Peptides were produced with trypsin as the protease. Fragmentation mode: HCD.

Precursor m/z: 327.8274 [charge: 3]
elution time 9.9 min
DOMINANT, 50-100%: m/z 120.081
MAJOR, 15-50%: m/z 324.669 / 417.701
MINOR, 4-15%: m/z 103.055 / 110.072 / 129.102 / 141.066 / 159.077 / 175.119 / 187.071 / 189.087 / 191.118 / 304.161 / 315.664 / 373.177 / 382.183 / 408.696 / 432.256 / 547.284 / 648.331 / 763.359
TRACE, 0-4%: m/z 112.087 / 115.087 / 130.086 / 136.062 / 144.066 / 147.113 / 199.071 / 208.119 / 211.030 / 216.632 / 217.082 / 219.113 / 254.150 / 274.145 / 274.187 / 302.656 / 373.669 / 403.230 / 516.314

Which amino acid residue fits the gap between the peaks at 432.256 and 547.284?
Difference 115.028, in line with aspartate (D) (residue mass 115.027).

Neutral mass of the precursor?
With 1.00728 as the proton mass, (m/z − 1.00728) × 3 = 980.460 Da.

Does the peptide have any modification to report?
Negative.

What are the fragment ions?
ion	m/z
y1 +R	175.119
y2 +E	304.161
y3 +K	432.256
y3++	216.632
y4 +D	547.284
y4++	274.145
y5 +T	648.331
y5++	324.669
y6 +D	763.359
y6++	382.183
y7++ +A	417.701
b2 +FA	219.113
y3-NH3++	208.119
y5-H2O++	315.664
y6-H2O++	373.177
y6-NH3++	373.669
y7-H2O++	408.696
a2	191.118
int. AD-CO	159.077
int. AD	187.071
int. DT-CO	189.087
int. DT-H2O	199.071
int. DT	217.082
immonium R-NH3	112.087
immonium F	120.081

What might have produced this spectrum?
FADTDKER - 0.99

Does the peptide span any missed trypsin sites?
1, after K6.

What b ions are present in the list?
b2.

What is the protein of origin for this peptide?
CUGBP Elav-like family member 4 (Celf4, Q7TSY6), residues 229 to 236 (shared; other genes: 1).